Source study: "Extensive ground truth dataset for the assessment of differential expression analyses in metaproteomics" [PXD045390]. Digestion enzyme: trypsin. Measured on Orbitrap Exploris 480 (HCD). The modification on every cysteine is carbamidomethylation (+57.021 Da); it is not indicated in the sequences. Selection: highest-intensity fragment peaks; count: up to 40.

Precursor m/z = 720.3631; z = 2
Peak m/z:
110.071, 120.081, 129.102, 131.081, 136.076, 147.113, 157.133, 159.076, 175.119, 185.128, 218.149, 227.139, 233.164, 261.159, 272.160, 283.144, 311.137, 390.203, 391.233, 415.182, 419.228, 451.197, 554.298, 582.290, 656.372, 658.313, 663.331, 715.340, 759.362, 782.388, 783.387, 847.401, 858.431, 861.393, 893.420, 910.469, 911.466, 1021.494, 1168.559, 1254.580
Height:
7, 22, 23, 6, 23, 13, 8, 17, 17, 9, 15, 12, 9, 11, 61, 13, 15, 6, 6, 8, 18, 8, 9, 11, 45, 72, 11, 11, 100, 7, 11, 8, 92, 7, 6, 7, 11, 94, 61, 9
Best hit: SAIFYVTPEQER (confidence 99%)
Mods: none
Molecular formula: C65H98N16O21
Cleavages seen: 7 of 11
Measured neutral mass: 1438.712 Da
Order not shown by the fragments: S1-A2, P8-E11
Peak identities: y6 at 759.362 | y8 at 1021.494 | y7 at 858.431 | y5 at 658.313 | y9 at 1168.559 | b3 at 272.160 | Y immonium at 136.076 | F immonium at 120.081 | b4 at 419.228 | b2 at 159.076 | y1 at 175.119 | int FY at 311.137 | int FY-28 at 283.144 | int IF at 261.159 | b5 at 582.290 | int IF-28 at 233.164 | int AI at 185.128 | a5 at 554.298 | int AI-28 at 157.133 | a4 at 391.233 | a2 at 131.081